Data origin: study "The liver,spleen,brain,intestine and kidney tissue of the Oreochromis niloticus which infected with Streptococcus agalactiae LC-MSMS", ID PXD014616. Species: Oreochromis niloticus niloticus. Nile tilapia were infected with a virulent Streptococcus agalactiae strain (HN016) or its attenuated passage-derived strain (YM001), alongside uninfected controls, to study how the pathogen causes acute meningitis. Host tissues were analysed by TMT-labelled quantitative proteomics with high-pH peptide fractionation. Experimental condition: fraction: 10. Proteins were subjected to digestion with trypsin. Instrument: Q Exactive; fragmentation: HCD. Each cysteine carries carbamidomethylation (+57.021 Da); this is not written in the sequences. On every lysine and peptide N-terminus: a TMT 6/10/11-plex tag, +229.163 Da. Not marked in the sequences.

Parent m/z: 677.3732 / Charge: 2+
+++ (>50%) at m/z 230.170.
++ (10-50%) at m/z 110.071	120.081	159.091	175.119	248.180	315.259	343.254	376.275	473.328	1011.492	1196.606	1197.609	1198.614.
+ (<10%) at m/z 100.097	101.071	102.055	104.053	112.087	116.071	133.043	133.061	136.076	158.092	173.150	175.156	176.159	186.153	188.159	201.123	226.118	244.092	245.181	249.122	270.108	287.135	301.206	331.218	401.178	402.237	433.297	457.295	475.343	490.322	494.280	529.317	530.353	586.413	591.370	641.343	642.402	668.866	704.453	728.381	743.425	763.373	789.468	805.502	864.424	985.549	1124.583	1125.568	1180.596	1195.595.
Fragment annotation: intact tag 230.170 | Imm-F 120.081 | y1 175.119 | a1 315.259 | b1 343.254 | y8 1011.492 | Imm-M 104.053 | b3 591.370 | b4 704.453 | b5 805.502 | b2 490.322 | y1-NH3 158.092 | Imm-E 102.055 | Imm-R-NH3 112.087 | y3-NH3 401.178 | y7 864.424 | y6 763.373 | y2-NH3 287.135 | precursor-NH3 2+ 668.866
Rank 1: IFTLTMNER - firm
PTMs: only the fixed ones | Formula: C57[13C]4H101N14[15N]O17S | Calculated monoisotopic mass: 1352.7325 Da | Cleavages seen: 6 of 8 | Taxon: Oreochromis niloticus | Neutral mass: 1352.732 Da | Order not fixed by the main ion series: M6-E8